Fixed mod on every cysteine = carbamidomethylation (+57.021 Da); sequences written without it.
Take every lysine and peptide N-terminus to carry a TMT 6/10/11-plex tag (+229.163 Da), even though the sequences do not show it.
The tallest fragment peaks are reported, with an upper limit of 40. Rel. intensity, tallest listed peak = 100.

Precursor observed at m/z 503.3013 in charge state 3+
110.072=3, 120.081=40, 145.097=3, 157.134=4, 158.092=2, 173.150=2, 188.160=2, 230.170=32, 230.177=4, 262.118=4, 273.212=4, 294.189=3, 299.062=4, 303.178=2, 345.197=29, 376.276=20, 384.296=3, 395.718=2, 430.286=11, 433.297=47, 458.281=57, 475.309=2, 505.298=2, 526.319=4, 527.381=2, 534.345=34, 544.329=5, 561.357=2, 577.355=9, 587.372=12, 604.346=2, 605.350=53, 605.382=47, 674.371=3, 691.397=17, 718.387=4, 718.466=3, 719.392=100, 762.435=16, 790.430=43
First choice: DLFNAIATGK [confident]
PTMs: only the fixed ones
Formula: C63[13C]8H116N14[15N]2O19
Explained intensity: 90%
Backbone bonds with an ion: 9 of 9
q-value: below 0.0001
Source protein: Catalase (CAT, P04040)
Position in protein: 264-273
Interpreted peaks: immonium F 120.081 | cleaved tag 230.170 | int. FN 262.118 | y4-H2O++ 294.189 | b1 345.197 | y1 376.276 | a2 430.286 | y2 433.297 | b2 458.281 | y3 534.345 | a3 577.355 | y4-H2O 587.372 | b3 605.350 | y4 605.382 | a4 691.397 | y5 718.466 | b4 719.392 | a5 762.435 | b5 790.430

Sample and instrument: Organism of origin: Homo sapiens. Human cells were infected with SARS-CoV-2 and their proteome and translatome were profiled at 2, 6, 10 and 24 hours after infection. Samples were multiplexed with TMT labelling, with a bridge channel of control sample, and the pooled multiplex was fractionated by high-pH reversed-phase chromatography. The sample: run type: fraction series; material: cells; fraction: 7. The digest was prepared with trypsin. The measurements used Q Exactive HF as the mass spectrometer and HCD for fragmentation.